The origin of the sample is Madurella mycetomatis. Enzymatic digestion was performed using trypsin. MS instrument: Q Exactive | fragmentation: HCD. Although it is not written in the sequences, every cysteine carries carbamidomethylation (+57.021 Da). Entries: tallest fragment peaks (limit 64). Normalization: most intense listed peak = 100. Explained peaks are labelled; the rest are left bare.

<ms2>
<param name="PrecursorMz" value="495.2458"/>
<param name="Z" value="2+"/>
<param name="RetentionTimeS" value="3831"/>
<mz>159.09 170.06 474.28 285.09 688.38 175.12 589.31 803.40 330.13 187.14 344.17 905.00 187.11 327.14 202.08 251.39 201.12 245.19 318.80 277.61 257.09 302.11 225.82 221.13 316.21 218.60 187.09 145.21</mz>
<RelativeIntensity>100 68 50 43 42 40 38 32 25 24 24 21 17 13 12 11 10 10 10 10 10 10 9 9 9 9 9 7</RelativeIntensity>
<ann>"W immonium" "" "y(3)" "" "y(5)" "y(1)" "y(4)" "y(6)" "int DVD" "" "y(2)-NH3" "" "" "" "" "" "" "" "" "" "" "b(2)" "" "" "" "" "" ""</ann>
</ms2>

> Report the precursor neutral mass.
That works out to 988.477 Da: (m/z − 1.00728) × 2.

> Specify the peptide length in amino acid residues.
A total of 7 residues.

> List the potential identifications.
WDVDIWR (confidence 0.99)

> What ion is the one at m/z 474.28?
That peak, m/z 474.28, is y(3): the last 3 residues (IWR), charge 1+.

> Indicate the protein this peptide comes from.
Mannosylglucosyl-3-phosphoglycerate phosphatase (MMYC01_201706, A0A175WH68), residues 280 to 286.

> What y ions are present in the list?
y1, y3, y4, y5 and y6.

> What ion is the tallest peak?
The ion at m/z 159.09 is W immonium, corresponding to the immonium ion of tryptophan.